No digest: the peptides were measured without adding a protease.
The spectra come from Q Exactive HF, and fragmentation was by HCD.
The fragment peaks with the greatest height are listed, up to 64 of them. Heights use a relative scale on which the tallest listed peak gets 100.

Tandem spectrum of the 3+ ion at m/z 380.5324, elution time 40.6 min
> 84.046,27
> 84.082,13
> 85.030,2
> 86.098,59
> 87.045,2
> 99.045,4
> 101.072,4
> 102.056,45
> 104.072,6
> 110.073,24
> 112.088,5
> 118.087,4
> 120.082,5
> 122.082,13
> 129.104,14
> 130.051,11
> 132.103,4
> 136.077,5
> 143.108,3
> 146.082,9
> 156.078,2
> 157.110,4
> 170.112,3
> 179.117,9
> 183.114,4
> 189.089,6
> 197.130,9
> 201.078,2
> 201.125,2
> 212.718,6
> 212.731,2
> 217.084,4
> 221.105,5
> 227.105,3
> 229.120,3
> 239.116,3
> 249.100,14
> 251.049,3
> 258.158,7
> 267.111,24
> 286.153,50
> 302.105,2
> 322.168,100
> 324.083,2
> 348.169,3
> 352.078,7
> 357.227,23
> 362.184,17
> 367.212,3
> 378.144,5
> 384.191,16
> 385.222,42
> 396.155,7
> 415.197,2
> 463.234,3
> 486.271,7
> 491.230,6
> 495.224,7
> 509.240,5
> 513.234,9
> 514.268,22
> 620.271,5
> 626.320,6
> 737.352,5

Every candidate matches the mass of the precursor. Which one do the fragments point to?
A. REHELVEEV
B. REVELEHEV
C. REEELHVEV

Option B, REVELEHEV.

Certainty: near certain
Fragment assignments: E-H2O immonium 84.046 | L/I immonium 86.098 | E immonium 102.056 | H immonium 110.073 | R-NH3 immonium 112.088 | y1 118.087 | y2-H2O 229.120 | a2 258.158 | b2 286.153 | a3 357.227 | b3-H2O 367.212 | internal EHE-H2O 378.144 | y3 384.191 | b3 385.222 | internal EHE 396.155 | a4 486.271 | y4-H2O 495.224 | internal ELEH 509.240 | y4 513.234 | b4 514.268 | y5 626.320 | y6-H2O 737.352